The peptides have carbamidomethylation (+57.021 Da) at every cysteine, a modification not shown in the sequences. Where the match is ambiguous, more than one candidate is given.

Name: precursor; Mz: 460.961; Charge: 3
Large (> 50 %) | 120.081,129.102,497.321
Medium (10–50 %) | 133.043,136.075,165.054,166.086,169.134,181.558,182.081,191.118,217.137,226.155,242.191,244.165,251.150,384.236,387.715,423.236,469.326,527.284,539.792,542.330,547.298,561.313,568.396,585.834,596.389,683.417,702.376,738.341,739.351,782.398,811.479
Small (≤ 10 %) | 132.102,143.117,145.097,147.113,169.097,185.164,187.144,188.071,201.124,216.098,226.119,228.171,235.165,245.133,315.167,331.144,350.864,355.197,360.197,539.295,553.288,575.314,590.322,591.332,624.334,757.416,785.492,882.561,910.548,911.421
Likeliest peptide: IRGGIVSQVKVPK
Certainty: 99%
Chemical formula: C62H113N19O16; Calculated monoisotopic mass: 1379.8613 Da; Intensity explained: 35%; Cleavages seen: 8 of 12; Species: Homo sapiens; Observed mass: 1379.861 Da; Termini: one end was not made by the enzyme
Annotated peaks: 129.102 -> y1-H2O | 147.113 -> y1 | 226.155 -> y2-H2O | 244.165 -> y2 | 384.236 -> b4 | 469.326 -> a5 | 497.321 -> b5 | 568.396 -> a6 | 596.389 -> b6 | 683.417 -> b7 | 785.492 -> y7 | 811.479 -> b8 | 910.548 -> b9

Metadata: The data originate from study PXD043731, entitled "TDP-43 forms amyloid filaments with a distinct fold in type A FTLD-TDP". Sample origin: Homo sapiens. The study determines cryo-EM structures of assembled TDP-43 filaments from prefrontal cortex of individuals with type A FTLD-TDP. Mass spectrometry of the sarkosyl-insoluble, pronase-treated filament fraction was used to identify post-translational modifications of assembled TDP-43. The two runs are STAGE-tip fractions of chymotryptic digests; there is no control group. The digesting enzyme was chymotrypsin. These are HCD spectra acquired on Orbitrap Eclipse.